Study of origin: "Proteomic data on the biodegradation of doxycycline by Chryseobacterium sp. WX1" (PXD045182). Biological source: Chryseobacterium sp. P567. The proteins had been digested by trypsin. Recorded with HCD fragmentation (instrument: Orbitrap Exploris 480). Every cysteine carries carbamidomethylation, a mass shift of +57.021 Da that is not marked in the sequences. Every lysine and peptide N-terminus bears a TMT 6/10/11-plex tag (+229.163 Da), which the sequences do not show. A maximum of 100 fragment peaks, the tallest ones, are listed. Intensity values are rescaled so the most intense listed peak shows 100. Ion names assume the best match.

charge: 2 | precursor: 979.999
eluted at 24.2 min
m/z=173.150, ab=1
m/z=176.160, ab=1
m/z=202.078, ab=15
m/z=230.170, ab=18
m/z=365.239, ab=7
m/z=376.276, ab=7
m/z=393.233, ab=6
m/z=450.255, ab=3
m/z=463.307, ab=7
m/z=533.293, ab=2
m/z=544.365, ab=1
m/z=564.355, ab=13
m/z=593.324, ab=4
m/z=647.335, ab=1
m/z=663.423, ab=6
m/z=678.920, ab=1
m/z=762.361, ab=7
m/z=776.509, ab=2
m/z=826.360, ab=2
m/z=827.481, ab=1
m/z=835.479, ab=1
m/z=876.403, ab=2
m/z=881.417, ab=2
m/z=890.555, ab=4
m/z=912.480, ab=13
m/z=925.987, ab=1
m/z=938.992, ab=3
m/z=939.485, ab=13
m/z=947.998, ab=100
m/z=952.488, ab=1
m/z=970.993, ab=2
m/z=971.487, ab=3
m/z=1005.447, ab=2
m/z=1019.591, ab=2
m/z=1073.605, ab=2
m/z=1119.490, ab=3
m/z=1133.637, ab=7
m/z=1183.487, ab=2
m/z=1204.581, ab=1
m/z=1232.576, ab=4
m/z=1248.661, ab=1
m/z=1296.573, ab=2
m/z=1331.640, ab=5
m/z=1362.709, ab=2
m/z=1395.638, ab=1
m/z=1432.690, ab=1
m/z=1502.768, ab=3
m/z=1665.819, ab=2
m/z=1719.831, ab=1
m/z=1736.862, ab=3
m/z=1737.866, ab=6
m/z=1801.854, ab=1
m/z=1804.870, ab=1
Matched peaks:
precursor-CH4SO²⁺: 948.00
tag ion: 230.17
y3: 564.36
b5-CH4SO: 762.36
y2: 463.31
y1: 376.28
a1: 365.24
y8: 1133.64
b1: 393.23
y4: 663.42
b10-CH4SO: 1331.64
b9-CH4SO: 1232.58
y6: 890.56
y12-CH4SO: 1502.77
b8-CH4SO: 1119.49
b2: 450.26
precursor-NH3²⁺: 971.49
b5: 826.36
b7-CH4SO: 1005.45
y5: 776.51
y7: 1019.59
b3-CH4SO: 533.29
b9: 1296.57
precursor-H2O²⁺: 970.99
b8: 1183.49
b6-CH4SO: 876.40
y10: 1362.71
b11-CH4SO: 1432.69
y9: 1248.66
b10: 1395.64
b4-CH4SO: 647.34
Peptide call: YGM[+15.9949]NDNENLVTSK, probability 99%
PTMs: oxidation on M3
Calculated monoisotopic mass: 1957.9821 Da
Intensity explained: 74%
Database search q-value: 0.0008
From protein: PorT family protein (EU348_09140, A0A411DLV0)
Precursor neutral mass: 1957.983 Da
Residues the ladder does not order: none